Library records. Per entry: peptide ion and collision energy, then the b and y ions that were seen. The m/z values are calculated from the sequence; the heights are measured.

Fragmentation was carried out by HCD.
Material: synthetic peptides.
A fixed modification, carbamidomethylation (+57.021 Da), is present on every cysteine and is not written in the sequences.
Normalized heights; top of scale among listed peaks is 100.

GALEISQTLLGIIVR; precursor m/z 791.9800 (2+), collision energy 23
175.1190	41	y1
242.1499	19	b3
274.1874	18	y2
371.1925	44	b4
387.2714	51	y3
484.2766	37	b5
500.3555	8	y4
557.3770	58	y5
571.3086	9	b6
670.4610	29	y6
699.3672	22	b7
727.9507	10	y13^2
800.4149	10	b8
884.5928	51	y8
913.4989	10	b9
1012.6514	31	y9
1026.5830	10	b10
1099.6833	100	y10
1196.6885	8	b12
1212.7675	35	y11

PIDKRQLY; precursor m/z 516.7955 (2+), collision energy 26
182.0812	77	y1
211.1441	26	b2
295.1652	4	y2
326.1711	22	b3
369.7165	4	b6^2
411.7271	16	y6^2
426.2585	79	b7^2
468.2691	19	y7^2
579.3250	10	y4
707.4199	28	y5
738.4257	5	b6
822.4468	100	y6
935.5309	20	y7

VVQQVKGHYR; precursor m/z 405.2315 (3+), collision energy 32
175.1190	31	y1
199.1441	12	b2
330.6824	13	y5^2
338.1823	24	y2
380.2166	8	y6^2
444.2459	6	y7^2
475.2412	16	y3
508.2752	11	y8^2
532.2626	100	y4
557.8094	28	y9^2
660.3576	72	y5
759.4260	58	y6
887.4846	35	y7
1015.5432	3	y8

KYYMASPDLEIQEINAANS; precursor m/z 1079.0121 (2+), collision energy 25
220.0928	24	y2
291.1299	14	y3
292.1656	6	b2
362.1670	14	y4
455.2289	20	b3
476.2100	36	y5
586.2694	16	b4
589.2940	14	y6
599.7761	3	b10^2
656.3181	4	b11^2
657.3065	44	b5
718.3366	7	y7
720.3474	8	b12^2
744.3385	70	b6
784.8687	45	b13^2
841.4107	16	b14^2
846.3952	19	y8
898.4322	16	b15^2
933.9507	100	b16^2
956.4182	11	b8
959.4792	7	y9
969.4693	16	b17^2
1026.4907	10	b18^2
1069.5023	23	b9
1088.5219	3	y10
1198.5449	28	b10
1311.6289	25	b11
1413.6857	7	y13
1439.6875	7	b12

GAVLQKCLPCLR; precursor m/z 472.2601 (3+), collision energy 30
129.0659	6	b2
175.1190	15	y1
228.1343	15	b3
273.1469	14	y4^2
288.2030	3	y2
341.2183	4	b4
379.2049	1	b7^2
448.2337	9	y3
473.7517	13	y7^2
537.7810	5	y8^2
545.2864	100	y4
594.3230	20	y9^2
597.3719	1	b6
643.8572	8	y10^2
658.3705	12	y5
679.3758	1	y11^2
757.4025	15	b7
818.4011	26	y6
946.4961	14	y7
1074.5547	2	y8

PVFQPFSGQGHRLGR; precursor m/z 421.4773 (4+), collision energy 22
197.1284	3	b2
323.1775	3	y9^3
344.1969	2	b3
348.2066	2	y6^2
404.5513	11	y11^3
412.2359	2	y7^2
440.7466	15	y8^2
472.2554	29	b4
484.2627	100	y9^2
557.7969	10	y10^2
569.3082	7	b5
606.3232	7	y11^2